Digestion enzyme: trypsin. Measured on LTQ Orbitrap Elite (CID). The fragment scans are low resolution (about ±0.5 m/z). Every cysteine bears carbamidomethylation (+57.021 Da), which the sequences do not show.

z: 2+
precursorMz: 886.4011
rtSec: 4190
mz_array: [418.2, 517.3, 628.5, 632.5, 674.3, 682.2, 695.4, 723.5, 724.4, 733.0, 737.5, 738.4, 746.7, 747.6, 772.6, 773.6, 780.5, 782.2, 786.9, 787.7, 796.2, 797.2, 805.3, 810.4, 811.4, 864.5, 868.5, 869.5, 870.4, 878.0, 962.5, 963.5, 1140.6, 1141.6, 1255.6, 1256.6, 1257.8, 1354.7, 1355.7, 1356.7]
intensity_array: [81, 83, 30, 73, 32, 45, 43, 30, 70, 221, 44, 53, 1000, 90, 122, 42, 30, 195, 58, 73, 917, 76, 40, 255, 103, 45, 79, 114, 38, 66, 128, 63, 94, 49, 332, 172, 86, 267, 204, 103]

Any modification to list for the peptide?
No, nothing to report.

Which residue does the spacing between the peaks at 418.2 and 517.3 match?
A residue mass of 99.1, that of valine (V), matches the observed gap of 99.1.

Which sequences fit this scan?
LDRYFDNTDDVHVY [99%]

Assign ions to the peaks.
[(418.2, "y3"), (517.3, "y4"), (632.5, "y5"), (962.5, "y8"), (772.6, "y12++"), (695.4, "b5"), (810.4, "b6"), (1140.6, "b9"), (1255.6, "b10"), (628.5, "b10++"), (1354.7, "b11"), (746.7, "b12++"), (796.2, "b13++"), (811.4, "b6 iso1"), (963.5, "y8 iso1"), (1141.6, "b9 iso1"), (1256.6, "b10 iso1"), (1355.7, "b11 iso1")]

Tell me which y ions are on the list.
y3, y4, y5, y8 and y12.